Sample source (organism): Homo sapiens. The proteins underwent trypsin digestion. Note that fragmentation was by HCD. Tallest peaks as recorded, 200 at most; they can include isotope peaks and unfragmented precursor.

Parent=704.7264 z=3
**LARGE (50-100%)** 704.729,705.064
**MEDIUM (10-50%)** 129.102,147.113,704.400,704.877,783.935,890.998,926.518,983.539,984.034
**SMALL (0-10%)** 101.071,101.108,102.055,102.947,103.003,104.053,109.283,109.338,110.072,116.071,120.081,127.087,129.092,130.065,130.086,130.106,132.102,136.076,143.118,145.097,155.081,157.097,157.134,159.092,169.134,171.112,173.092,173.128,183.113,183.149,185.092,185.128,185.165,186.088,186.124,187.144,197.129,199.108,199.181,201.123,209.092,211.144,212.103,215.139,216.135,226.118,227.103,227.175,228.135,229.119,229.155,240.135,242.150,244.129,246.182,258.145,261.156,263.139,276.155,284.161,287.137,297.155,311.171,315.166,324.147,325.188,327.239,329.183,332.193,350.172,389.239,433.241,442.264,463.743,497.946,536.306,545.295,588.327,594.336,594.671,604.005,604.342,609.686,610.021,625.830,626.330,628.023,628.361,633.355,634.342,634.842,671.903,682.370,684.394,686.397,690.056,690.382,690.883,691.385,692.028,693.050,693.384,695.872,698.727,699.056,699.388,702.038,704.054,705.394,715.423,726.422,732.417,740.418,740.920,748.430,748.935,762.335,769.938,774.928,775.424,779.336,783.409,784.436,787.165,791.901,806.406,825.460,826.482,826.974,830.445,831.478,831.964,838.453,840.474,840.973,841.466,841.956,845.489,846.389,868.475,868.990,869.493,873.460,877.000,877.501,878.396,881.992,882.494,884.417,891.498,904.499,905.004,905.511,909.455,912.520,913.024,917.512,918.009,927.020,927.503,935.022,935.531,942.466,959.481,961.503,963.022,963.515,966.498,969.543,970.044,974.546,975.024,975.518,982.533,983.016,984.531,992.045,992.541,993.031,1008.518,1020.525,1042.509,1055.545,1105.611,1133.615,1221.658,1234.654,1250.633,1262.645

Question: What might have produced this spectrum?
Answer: GLDGARAERVLELVSITANK [99%]

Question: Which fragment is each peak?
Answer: 147.113 y1; 261.156 y2; 332.193 y3; 433.241 y4; 633.355 y6; 974.546 y9; 671.903 y12++; 609.686 y17+++; 171.112 b2; 463.743 b9++; 634.342 b12++; 690.883 b13++; 740.418 b14++; 783.935 b15++; 840.474 b16++; 890.998 b17++; 926.518 b18++; 983.539 b19++; 129.102 y1-H2O; 130.086 y1-NH3; 244.129 y2-NH3; 315.166 y3-NH3; 877.000 y16-NH3++; 963.022 y18-NH3++; 909.455 b9-NH3; 1008.518 b10-NH3; 625.830 b12-NH3++; 682.370 b13-NH3++; 774.928 b15-H2O++; 831.478 b16-H2O++; 831.964 b16-NH3++; 881.992 b17-H2O++; 917.512 b18-H2O++; 975.024 b19-NH3++; 143.118 a2; 258.145 a3; 698.727 parent-H2O+++; 699.056 parent-NH3+++; 704.729 parent+++; 145.097 internal TA-CO; 155.081 internal TA-H2O; 173.092 internal TA; 173.128 internal SI-CO; 183.113 internal SI-H2O; 186.088 internal AN; 187.144 internal IT-CO; 197.129 internal IT-H2O; 201.123 internal SI; 215.139 internal IT; 229.119 internal LD; 287.137 internal TAN; 101.108 Imm-K; 102.055 Imm-E; 130.106 y1-H2O isotope; 610.021 y17+++ isotope; 626.330 b12-NH3++ isotope; 634.842 b12++ isotope; 691.385 b13++ isotope; 699.388 parent-NH3+++ isotope; 705.064 parent+++ isotope; 705.394 parent+++ 2nd isotope; 740.920 b14++ isotope; 775.424 b15-H2O++ isotope; 784.436 b15++ isotope; 840.973 b16++ isotope; 877.501 y16-NH3++ isotope; 882.494 b17-H2O++ isotope; 891.498 b17++ isotope; 918.009 b18-H2O++ isotope; 927.020 b18++ isotope; 975.518 b19-NH3++ isotope; 984.034 b19++ isotope; 984.531 b19++ 2nd isotope